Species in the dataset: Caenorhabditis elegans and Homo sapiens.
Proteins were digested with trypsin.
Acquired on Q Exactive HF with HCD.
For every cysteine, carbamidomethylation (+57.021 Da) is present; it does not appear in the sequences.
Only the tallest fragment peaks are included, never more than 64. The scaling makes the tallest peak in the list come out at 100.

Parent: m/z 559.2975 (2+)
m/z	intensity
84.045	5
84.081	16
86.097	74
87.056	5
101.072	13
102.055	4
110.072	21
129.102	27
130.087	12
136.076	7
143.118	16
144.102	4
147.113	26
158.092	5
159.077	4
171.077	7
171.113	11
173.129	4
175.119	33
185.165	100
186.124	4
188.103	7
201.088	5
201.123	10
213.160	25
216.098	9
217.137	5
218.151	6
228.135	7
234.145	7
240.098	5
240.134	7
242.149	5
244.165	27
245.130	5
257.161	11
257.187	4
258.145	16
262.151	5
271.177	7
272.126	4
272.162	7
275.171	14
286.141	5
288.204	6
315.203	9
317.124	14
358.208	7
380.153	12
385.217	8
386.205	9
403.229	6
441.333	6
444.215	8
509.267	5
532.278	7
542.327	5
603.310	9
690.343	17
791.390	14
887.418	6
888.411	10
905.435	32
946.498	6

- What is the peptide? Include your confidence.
  VINTSAEQQK
Certainty: secure

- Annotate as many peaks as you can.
  84.045 -> imm(E-H2O) | 84.081 -> imm(K-NH3) | 86.097 -> imm(L/I) | 87.056 -> imm(N) | 101.072 -> imm(Q) | 102.055 -> imm(E) | 129.102 -> y1-H2O+ | 130.087 -> y1-NH3+ | 147.113 -> y1+ | 159.077 -> internal SA | 185.165 -> a2+ | 188.103 -> internal NT-CO | 201.088 -> internal AE | 213.160 -> b2+ | 216.098 -> internal NT | 228.135 -> internal IN | 257.161 -> y2-H2O+ | 258.145 -> y2-NH3+ | 275.171 -> y2+ | 385.217 -> y3-H2O+ | 386.205 -> y3-NH3+ | 403.229 -> y3+ | 444.215 -> y8-H2O++ | 532.278 -> y4+ | 603.310 -> y5+ | 690.343 -> y6+ | 791.390 -> y7+ | 887.418 -> y8-H2O+ | 888.411 -> y8-NH3+ | 905.435 -> y8+

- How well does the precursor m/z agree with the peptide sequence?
  Calc. m/z 559.2960, error +2.6 ppm.

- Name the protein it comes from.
  SHSP domain-containing protein (CELE_Y55F3BR.6, A0A1I6CMC9, Caenorhabditis elegans), residues 243 to 252.

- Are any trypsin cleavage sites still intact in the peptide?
  None present.

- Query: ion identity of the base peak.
  m/z 185.165 corresponds to a2+, i.e. the first 2 residues (VI), charge 1+, minus CO.